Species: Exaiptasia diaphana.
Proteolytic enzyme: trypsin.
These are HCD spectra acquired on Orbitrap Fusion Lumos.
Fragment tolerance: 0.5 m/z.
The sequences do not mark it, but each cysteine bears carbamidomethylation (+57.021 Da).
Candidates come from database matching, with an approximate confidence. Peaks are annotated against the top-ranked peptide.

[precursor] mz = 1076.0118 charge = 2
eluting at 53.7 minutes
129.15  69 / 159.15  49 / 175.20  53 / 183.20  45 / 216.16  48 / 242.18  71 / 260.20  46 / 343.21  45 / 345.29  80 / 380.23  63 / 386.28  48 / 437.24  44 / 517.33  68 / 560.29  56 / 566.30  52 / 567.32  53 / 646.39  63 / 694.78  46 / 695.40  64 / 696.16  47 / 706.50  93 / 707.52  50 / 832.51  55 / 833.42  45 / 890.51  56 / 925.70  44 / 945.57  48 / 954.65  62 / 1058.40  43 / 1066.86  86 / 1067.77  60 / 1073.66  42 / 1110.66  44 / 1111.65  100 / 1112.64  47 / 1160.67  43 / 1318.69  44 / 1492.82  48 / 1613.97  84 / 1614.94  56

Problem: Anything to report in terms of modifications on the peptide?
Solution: No modification to report.

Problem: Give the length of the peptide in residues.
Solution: 21 amino acid residues.

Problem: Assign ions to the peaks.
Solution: 517.33 = y4, 646.39 = y5, 832.51 = y6, 945.57 = y7, 1073.66 = y9, 1160.67 = y10, 1318.69 = y12, 1492.82 = y14, 345.29 = b4, 560.29 = b6, 129.15 = y1-H2O, 1066.86 = p-H2O(2+)

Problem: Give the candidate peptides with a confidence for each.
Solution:
* ASADSQVSSSASGALWEIEQK (prob. 0.99)

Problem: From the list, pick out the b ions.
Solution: b4 and b6.

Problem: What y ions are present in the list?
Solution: y4, y5, y6, y7, y9, y10, y12 and y14.